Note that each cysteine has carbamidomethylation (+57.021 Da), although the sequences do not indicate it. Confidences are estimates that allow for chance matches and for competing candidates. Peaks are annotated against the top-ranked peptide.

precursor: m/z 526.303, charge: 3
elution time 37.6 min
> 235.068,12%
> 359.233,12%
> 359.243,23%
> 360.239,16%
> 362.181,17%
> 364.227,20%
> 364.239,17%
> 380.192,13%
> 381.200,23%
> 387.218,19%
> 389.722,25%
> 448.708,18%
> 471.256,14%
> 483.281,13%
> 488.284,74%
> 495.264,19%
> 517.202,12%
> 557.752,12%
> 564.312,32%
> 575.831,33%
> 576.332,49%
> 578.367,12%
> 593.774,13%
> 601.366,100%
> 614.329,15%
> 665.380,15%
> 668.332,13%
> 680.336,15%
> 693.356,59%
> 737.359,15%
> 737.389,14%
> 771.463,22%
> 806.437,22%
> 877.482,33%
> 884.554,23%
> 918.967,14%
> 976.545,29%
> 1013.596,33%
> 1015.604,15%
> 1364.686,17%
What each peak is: y3 359.243, internal LHE-H2O 362.181, internal LHE 380.192, y4-NH3 471.256, y4 488.284, b5 564.312, y10^2 575.831, y5 601.366, b6 693.356, y7 771.463, b7 806.437, b8 877.482, y8 884.554, b9 976.545, y9 1013.596
Possible sequences:
- AEILHEIAVLELAR	99%
Elemental formula: C71H121N19O21
Calculated monoisotopic mass: 1575.8984 Da
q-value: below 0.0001
From protein: Serine/threonine-protein kinase 17B (Stk17b, Q8BG48)
Taxon: Mus musculus

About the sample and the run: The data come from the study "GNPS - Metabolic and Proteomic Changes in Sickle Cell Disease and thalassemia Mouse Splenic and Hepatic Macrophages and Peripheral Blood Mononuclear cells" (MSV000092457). Origin (species): Mus musculus. Recorded for this sample: material: spleen macrophages; health: beta-thalassemia; genotype: Hbbth3/+ (heterozygous beta1/beta2 globin deletion). Protease: trypsin. MS used: timsTOF Pro 2.